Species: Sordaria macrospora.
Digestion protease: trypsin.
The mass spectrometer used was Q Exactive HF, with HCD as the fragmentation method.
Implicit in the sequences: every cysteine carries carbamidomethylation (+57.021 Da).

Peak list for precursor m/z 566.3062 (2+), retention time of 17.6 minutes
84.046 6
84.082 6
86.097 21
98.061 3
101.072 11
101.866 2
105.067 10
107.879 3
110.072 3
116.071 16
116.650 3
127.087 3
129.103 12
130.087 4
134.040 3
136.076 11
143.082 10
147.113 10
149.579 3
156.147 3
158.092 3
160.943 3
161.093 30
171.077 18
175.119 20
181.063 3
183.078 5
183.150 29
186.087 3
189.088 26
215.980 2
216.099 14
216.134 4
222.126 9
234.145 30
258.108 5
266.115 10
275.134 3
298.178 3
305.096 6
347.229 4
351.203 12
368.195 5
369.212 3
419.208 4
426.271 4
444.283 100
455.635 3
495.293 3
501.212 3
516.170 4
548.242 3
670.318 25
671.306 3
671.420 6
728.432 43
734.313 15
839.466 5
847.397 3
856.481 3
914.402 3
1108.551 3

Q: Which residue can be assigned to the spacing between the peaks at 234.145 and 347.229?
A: Measured gap 113.084 versus residue mass 113.084: a match to leucine or isoleucine (L/I).

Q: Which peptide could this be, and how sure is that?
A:
1) TSSQGGGIPLSK (prob. 0.99)

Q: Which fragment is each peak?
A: 444.283 is y4; 728.432 is y8; 234.145 is y2; 161.093 is a2; 189.088 is b2; 670.318 is b8-H2O; 86.097 is Imm-L/I; 171.077 is b2-H2O; 216.099 is int. SQ; 129.103 is y1-H2O; 101.072 is Imm-Q; 147.113 is y1; 671.420 is y7; 84.046 is Imm-Q-NH3; 84.082 is Imm-K-NH3; 839.466 is y9-NH3; 258.108 is b3-H2O; 347.229 is y3; 130.087 is y1-NH3; 426.271 is y4-H2O; 216.134 is y2-H2O; 671.306 is b8-NH3; 856.481 is y9; 158.092 is int. QG-CO; 186.087 is int. QG; 298.178 is int. PLS

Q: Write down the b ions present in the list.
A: b2.